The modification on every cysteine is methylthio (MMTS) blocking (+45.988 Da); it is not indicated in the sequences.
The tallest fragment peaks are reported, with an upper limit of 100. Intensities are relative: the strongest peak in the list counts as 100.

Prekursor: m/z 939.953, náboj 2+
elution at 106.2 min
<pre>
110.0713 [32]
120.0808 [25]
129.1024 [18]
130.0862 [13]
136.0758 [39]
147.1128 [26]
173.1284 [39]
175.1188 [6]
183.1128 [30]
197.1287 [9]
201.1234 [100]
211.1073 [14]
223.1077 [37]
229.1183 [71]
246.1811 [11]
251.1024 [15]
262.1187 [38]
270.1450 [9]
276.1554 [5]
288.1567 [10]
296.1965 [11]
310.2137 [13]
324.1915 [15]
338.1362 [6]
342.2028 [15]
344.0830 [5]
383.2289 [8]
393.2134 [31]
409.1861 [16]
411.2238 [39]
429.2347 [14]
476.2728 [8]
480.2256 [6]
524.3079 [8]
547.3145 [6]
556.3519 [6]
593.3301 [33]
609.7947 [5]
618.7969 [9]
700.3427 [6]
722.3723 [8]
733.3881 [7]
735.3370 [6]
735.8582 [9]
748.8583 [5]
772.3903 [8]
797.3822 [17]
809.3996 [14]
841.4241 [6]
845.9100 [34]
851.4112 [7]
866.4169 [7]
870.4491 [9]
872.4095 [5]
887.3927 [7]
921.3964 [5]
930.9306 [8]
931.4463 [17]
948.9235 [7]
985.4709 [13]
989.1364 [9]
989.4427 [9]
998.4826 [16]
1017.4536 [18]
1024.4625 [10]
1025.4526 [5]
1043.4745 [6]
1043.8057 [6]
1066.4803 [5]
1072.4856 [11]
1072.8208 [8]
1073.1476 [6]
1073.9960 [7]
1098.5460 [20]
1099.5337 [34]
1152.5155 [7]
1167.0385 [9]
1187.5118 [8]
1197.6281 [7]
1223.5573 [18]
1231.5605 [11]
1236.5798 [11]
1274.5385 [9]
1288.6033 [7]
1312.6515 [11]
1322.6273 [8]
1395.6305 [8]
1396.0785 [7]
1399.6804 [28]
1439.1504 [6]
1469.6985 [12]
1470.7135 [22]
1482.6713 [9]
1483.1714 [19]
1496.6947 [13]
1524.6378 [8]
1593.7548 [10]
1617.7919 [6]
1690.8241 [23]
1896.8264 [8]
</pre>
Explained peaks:
imm(H) 110.0713
imm(F) 120.0808
y1-H2O 129.1024
y1-NH3 130.0862
y1 147.1128
b2 262.1187
y2 276.1554
b3 409.1861
y4 476.2728
b4 480.2256
y5 547.3145
y12++ 700.3427
y6 733.3881
y13++ 735.8582
y14++ 809.3996
y15++ 866.4169
y7 870.4491
parent-NH3++ 931.4463
y8 985.4709
y9 1098.5460
y10 1197.6281
y11 1312.6515
y12 1399.6804
y13 1470.7135
y14 1617.7919
Peptide: FNFASDVIDHWASLEK
Match confidence: 99%
Alternatives: nothing close
Chemical formula: C87H123N21O26; Share of listed intensity explained: 25%; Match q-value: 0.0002; Measured neutral mass: 1877.891 Da; Order not shown by the fragments: S13-L14

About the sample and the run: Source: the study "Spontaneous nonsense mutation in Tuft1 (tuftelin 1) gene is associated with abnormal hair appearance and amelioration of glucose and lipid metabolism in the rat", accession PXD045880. Sample: Rattus norvegicus. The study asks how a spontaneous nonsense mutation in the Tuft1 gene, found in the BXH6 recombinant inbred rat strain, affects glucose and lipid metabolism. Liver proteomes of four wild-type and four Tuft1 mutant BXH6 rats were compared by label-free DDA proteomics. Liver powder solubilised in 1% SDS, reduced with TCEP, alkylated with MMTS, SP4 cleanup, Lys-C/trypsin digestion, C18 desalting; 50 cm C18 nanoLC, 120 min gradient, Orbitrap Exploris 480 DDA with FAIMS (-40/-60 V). Experimental condition: strain: BXH6 recombinant inbred; material: liver; genotype: Tuft1 nonsense mutant. Protease used: trypsin. The mass spectrometer used was Orbitrap Exploris 480, with HCD as the fragmentation method.